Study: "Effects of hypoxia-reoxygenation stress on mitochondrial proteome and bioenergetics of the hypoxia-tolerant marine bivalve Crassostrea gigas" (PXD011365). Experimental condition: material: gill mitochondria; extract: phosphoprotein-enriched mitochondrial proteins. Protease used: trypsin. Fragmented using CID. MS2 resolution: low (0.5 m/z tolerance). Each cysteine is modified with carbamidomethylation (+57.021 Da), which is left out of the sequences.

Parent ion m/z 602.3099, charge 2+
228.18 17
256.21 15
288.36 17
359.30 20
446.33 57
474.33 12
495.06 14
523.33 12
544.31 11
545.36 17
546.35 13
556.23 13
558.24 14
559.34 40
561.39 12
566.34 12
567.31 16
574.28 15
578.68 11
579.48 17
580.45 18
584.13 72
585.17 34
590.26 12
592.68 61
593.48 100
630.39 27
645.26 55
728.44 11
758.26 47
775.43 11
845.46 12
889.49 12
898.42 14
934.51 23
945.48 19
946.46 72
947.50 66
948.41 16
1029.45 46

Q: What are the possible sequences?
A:
1. [Gln->pyro-Glu]-QNFSNALSAIR (99%)

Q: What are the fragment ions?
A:
288.36 y2
359.30 y3
446.33 y4
556.23 b5-H2O
559.34 y5
574.28 b5
593.48 parent-H2O^2
630.39 y6
645.26 b6
758.26 b7
845.46 b8
898.42 b9-H2O
1029.45 b10

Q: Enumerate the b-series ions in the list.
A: b5, b6, b7, b8 and b10.

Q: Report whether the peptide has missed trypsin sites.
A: Zero missed sites.

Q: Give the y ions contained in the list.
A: y2, y3, y4, y5 and y6.

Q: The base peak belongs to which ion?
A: At m/z 593.48 the ion is parent-H2O^2, which denotes the whole peptide after loss of water.